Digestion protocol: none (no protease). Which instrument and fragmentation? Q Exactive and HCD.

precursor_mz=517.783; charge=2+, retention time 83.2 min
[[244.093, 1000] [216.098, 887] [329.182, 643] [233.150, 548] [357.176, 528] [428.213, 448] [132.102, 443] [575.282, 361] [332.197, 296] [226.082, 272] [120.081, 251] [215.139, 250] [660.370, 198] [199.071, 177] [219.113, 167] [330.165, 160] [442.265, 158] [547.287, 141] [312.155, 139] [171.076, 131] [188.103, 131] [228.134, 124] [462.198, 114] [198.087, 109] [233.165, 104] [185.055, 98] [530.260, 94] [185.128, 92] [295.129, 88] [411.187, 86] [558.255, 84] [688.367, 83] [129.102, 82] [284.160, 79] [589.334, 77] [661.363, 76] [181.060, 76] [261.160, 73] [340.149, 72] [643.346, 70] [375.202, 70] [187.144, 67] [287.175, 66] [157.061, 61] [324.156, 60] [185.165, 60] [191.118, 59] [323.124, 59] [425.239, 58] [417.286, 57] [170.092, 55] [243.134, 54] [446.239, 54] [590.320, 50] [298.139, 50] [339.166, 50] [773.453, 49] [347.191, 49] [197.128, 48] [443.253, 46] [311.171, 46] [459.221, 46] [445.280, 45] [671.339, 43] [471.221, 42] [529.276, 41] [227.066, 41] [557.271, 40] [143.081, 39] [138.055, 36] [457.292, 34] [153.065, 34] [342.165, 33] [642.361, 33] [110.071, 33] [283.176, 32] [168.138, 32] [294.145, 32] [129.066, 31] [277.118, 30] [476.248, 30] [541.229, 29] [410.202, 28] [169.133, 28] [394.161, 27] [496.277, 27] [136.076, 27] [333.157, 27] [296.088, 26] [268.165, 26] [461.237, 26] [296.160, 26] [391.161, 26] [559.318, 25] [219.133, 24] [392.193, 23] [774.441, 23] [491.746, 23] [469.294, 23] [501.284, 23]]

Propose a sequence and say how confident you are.
- NEIAFINTL (very likely)

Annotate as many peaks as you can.
imm(F) (120.081), y1 (132.102), IA internal (185.128), AF-CO internal (191.118), y2-H2O (215.139), a2 (216.098), AF internal (219.113), b2-H2O (226.082), b2-NH3 (227.066), IN internal (228.134), y2 (233.150), FI-CO internal (233.165), EI internal (243.134), b2 (244.093), FI internal (261.160), a3 (329.182), y3-NH3 (330.165), IAF internal (332.197), b3-H2O (339.166), b3-NH3 (340.149), y3 (347.191), b3 (357.176), FIN internal (375.202), b4-H2O (410.202), b4-NH3 (411.187), b4 (428.213), y4-H2O (442.265), y4-NH3 (443.253), IAFI internal (445.280), AFIN internal (446.239), EIAF internal (461.237), FINT internal (476.248), a5 (547.287), b5-H2O (557.271), b5-NH3 (558.255), b5 (575.282), y5-H2O (589.334), y5-NH3 (590.320), y6-H2O (660.370), b6-NH3 (671.339), b6 (688.367), y7-H2O (773.453), y7-NH3 (774.441)

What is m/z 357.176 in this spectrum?
The ion b3 gives the peak at m/z 357.176; it corresponds to the first 3 residues (NEI), charge 1+.

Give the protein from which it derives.
S phase cyclin A-associated protein in the endoplasmic reticulum (SCAPER, Q9BY12), residues 624 to 632.

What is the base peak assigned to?
m/z 244.093 is b2: the first 2 residues (NE), charge 1+.